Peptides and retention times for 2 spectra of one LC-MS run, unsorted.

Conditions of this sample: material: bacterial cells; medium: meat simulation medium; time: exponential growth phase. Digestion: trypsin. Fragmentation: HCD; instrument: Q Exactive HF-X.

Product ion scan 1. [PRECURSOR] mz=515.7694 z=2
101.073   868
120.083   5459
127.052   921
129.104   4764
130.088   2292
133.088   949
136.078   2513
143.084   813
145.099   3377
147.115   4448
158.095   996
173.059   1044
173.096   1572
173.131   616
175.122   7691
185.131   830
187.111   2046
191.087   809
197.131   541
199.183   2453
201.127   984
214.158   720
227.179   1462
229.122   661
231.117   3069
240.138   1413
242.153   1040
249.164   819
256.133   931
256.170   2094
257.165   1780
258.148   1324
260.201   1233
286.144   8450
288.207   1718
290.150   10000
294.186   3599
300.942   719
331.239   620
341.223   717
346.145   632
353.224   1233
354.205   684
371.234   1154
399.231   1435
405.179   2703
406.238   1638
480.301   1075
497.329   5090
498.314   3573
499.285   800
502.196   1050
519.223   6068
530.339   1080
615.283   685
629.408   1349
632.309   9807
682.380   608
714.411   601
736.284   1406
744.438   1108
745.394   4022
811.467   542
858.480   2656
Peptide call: GDLLLNN[Deamidated]DR (prob. 0.99)
Annotation: 175.12 y1 +R; 290.15 y2 +D; 405.18 y3 +N[Deamidated]; 519.22 y4 +N; 632.31 y5 +L; 745.39 y6 +L; 858.48 y7 +L; 173.06 b2 +GD; 286.14 b3 +L; 399.23 b4 +L; 158.10 y1-NH3; 502.20 y4-NH3; 615.28 y5-NH3; 258.15 a3; 371.23 a4; 199.18 internal LL-CO; 201.13 internal DL-CO; 227.18 internal LL; 229.12 internal DL; 341.22 internal LLN
Retention time: 41.9 min

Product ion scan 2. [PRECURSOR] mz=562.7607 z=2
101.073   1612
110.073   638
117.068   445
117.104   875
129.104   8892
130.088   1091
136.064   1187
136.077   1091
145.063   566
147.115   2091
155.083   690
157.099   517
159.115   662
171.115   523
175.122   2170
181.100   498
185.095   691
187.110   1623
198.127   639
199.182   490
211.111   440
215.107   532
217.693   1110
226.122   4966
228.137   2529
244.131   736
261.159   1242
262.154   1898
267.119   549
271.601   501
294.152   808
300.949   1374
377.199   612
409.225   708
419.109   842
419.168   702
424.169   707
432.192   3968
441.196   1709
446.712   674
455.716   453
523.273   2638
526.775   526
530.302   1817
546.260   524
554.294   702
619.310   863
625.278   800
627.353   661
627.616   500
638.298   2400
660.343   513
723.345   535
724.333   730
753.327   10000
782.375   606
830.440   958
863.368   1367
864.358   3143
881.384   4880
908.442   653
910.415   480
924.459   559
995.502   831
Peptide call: GSVQN[Deamidated]DNFSR (prob. 0.99)
Annotation: 175.12 y1 +R; 262.15 y2 +S; 409.23 y3 +F; 523.27 y4 +N; 638.30 y5 +D; 753.33 y6 +N[Deamidated]; 881.38 y7 +Q; 441.20 y7++; 145.06 b2 +GS; 244.13 b3 +V; 863.37 b8; 864.36 y7-NH3; 432.19 y7-H2O++; 226.12 b3-H2O; 117.07 a2; 159.12 internal SV-CO; 187.11 internal SV; 228.14 internal VQ; 101.07 imm Q
Retention time: 27.8 min